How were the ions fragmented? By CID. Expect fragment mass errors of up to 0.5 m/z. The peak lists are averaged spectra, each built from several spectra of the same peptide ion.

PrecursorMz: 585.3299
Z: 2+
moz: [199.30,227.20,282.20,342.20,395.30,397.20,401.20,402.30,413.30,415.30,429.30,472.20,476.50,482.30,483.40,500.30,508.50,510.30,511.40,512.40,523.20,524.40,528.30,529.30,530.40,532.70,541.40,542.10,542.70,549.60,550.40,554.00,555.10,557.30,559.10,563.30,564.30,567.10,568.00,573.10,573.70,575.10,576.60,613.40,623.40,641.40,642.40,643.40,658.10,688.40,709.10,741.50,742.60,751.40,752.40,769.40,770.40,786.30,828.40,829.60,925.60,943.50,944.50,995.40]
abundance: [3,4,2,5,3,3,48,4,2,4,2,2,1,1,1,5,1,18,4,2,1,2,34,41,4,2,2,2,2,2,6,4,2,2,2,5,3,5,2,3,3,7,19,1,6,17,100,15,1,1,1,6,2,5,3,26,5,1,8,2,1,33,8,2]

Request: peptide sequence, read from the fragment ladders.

Precursor record: m/z 585.3299 | charge 2+ | neutral mass 1168.645 Da.

y ions, from the C-terminus, starting at water plus a proton (19.018):
y? 401.20: +382.18 = a stretch of undetermined residues
y? 529.30: +128.10 = K/Q
y? 642.40: +113.10 = L/I
y? 828.40: +186.00 = possibly W, or A + D, or E + G, or S + V
y? 943.50: +115.10 = D
Gap between the last y ion and the whole peptide (MH+): 226.15 = possibly E + P, or L/I + L/I

Here is the b series, read from the N-terminus and starting from a proton (1.007):
b2 227.20: +226.19 = possibly E + P, or L/I + L/I
b3 342.20: +115.00 = D
b? 528.30: +186.10 = possibly W, or A + D, or E + G, or S + V
b? 641.40: +113.10 = L/I
b? 769.40: +128.00 = K/Q
b? 995.40: +226.00 = possibly E + P, or L/I + L/I
Remaining mass between the last b ion and MH+ - H2O: 156.24 = R

So far the sequence reads [226.19 Da]D[186.10 Da]L(K/Q)[226.00 Da]R, with masses in place of the unread parts. I and L are not distinguished.

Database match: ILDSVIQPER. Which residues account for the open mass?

226.19: IL, 226.168 by calculation
186.10: SV, 186.100 by calculation
226.00: PE, 226.095 by calculation
Peptide mass: 1168.645 Da (calculated).

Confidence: very high
Fragment ions: 401.20 y3 +PER, 529.30 y4 +Q, 642.40 y5 +I, 828.40 y7 +SV, 943.50 y8 +D, 227.20 b2 +IL, 342.20 b3 +D, 528.30 b5 +SV, 641.40 b6 +I, 769.40 b7 +Q, 995.40 b9 +PE, 510.30 b5-H2O, 623.40 b6-H2O, 751.40 b7-H2O, 199.30 a2, 500.30 a5, 576.60 prec-H2O^2, 402.30 y3+i, 511.40 b5-H2O+i, 530.40 y4+i, 643.40 y5+i, 770.40 b7+i, 829.60 y7+i, 944.50 y8+i